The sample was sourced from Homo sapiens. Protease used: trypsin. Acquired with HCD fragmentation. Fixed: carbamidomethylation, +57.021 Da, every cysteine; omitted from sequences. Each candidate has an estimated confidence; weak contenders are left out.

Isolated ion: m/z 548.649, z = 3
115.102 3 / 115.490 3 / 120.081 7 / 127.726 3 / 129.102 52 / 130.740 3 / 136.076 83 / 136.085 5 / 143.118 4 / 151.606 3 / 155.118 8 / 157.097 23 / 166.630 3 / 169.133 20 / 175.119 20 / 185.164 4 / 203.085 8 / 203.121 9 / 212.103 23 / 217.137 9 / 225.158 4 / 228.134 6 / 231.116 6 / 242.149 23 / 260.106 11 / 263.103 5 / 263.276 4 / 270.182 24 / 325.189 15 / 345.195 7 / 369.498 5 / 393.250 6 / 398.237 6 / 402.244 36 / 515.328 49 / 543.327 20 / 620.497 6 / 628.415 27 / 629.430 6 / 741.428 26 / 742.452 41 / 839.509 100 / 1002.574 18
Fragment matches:
- y1, 175.119
- y3, 402.244
- y4, 515.328
- y5, 628.415
- y6, 742.452
- y7, 839.509
- y8, 1002.574
- b2, 157.097
- b3, 270.182
- a2, 129.102
- int(MA), 203.085
- int(PN), 212.103
- int(NL), 228.134
- int(IQ), 242.149
- int(MAG), 260.106
- int(PNL), 325.189
- immonium Y, 136.076
Call: GVLMAGLYPNLIQVR - 0.99
Modifications: none
Calculated monoisotopic mass: 1642.9229 Da
Bond coverage: 9 of 14
Source protein: ATP-dependent RNA helicase DHX30 (DHX30, Q7L2E3)
Residues: 1017-1031
Taxon: Homo sapiens